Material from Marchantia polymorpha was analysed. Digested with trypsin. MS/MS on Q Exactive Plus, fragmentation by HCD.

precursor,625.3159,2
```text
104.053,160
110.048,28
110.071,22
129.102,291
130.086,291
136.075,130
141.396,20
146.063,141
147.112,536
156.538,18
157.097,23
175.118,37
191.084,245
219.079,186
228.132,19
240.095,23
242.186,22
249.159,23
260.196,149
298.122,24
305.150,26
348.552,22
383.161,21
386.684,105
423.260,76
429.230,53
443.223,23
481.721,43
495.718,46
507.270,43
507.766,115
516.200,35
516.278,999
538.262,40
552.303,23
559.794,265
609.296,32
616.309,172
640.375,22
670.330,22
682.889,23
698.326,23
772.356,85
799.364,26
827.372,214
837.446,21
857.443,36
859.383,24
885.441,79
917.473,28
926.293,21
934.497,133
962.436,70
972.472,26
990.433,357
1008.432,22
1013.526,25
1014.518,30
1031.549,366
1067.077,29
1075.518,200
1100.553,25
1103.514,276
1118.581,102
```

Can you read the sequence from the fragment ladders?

The precursor's neutral mass is 1248.617 Da, given m/z 625.3159 and charge 2+.

y-ion ladder, read starting at the C-terminus, from H2O plus a proton (19.018):
y1 147.112: +128.094 = K
y2 260.196: +113.084 = L/I
y3 423.260: +163.064 = Y
y4 552.303: +129.043 = E
y6 837.446: +285.143 = a mass that would fit E + R, or V + W
y7 934.497: +97.051 = P
y8 1031.549: +97.052 = P
y9 1118.581: +87.032 = S
The last y ion falls 131.04 short of MH+, which corresponds to M

b-ion ladder, read starting at the N-terminus, from a single proton (1.007):
b2 219.079: +218.072 = a mass that would fit A + M(+15.99), or M + S
b? 698.326: +479.247 = a gap of unknown composition
b? 827.372: +129.046 = E
b? 990.433: +163.061 = Y
b? 1103.514: +113.081 = L/I
Gap between the last b ion and the whole peptide (MH+, less water): 128.10 = K

So far the sequence reads MSPP<gap 285.143>EYLK, with masses in place of the unread parts. Leu and Ile weigh the same, so both are written L.

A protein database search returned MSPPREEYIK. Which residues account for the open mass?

285.143 Da is RE, whose residues add up to 285.144.
Its calculated mass is 1248.617 Da, and the precursor gives 1248.617.

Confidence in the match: secure
Annotated peaks:
104.053  Imm-M
129.102  y1-18
130.086  y1-17
136.075  Imm-Y
147.112  y1
191.084  a2
219.079  b2
242.186  y2-18
260.196  y2
298.122  b3-18
423.260  y3
495.718  b8^2
507.270  y8-18^2
507.766  y8-17^2
516.278  y8^2
552.303  y4
559.794  y9^2
609.296  int(PPREE)
616.309  p-18^2
670.330  a6
698.326  b6
772.356  int(PPREEY)
827.372  b7
837.446  y6
917.473  y7-17
934.497  y7
962.436  a8
990.433  b8
1014.518  y8-17
1031.549  y8
1075.518  a9
1103.514  b9
1118.581  y9